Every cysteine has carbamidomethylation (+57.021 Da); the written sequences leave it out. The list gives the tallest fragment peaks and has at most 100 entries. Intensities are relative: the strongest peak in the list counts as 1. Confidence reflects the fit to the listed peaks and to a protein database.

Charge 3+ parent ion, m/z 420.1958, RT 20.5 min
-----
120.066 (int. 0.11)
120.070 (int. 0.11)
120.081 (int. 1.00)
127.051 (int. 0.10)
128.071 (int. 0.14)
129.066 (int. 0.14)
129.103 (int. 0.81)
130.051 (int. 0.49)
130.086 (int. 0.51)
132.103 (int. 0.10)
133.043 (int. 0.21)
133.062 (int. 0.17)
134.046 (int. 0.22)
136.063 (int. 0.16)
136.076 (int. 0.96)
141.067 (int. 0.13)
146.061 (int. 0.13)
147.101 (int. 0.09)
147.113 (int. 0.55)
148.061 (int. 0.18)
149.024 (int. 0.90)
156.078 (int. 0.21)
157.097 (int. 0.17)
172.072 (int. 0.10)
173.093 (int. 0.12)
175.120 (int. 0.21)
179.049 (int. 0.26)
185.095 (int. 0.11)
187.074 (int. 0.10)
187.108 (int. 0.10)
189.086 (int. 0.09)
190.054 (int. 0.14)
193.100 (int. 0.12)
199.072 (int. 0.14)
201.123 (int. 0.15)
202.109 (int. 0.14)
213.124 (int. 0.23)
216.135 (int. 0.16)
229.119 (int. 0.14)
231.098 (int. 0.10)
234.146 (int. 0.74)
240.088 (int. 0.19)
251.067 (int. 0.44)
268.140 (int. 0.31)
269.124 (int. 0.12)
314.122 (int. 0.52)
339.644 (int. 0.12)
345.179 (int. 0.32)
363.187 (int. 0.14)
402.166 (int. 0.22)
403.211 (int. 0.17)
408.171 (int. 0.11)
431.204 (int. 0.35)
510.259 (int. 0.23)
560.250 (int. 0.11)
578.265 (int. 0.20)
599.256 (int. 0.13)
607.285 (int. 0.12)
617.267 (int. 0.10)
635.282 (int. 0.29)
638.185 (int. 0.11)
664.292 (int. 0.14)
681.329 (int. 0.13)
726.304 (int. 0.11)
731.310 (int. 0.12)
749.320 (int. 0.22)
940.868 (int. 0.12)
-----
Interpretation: ERYEGNFESK, 99%
Elemental formula: C54H79N15O20 | Monoisotopic mass: 1257.5626 Da | Mass error: +2.4 ppm | Explained intensity: 50% | Backbone bonds with an ion: 6 of 9 | Protein: DNA, SC003 (AO090003001417, Q2UIZ4) | Organism: Aspergillus oryzae
What each peak is: y1 (147.11), y2 (234.15), y3 (363.19), y4 (510.26), y6 (681.33), b4 (578.27), b5 (635.28), b6 (749.32), y1-H2O (129.10), y1-NH3 (130.09), y2-H2O (216.14), y3-H2O (345.18), y3-H2O²⁺ (173.09), y6-NH3 (664.29), b2-H2O (268.14), b2-NH3 (269.12), b3-H2O (431.20), b4-H2O (560.25), b5-H2O (617.27), b6-H2O (731.31), a5 (607.29), GN internal (172.07), EG internal (187.07), imm F (120.08), imm Y (136.08)

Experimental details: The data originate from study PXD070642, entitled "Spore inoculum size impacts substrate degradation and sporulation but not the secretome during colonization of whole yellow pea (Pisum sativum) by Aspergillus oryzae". Organisms in this study: Lathyrus oleraceus and Aspergillus oryzae RIB40. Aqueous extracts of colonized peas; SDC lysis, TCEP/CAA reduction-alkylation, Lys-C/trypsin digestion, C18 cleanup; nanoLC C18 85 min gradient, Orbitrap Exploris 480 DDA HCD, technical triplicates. Conditions of this sample: material: aqueous extract of colonized pea; time: 7 days; medium: whole yellow pea (solid-state fermentation). Digest: trypsin. Acquired on Orbitrap Exploris 480.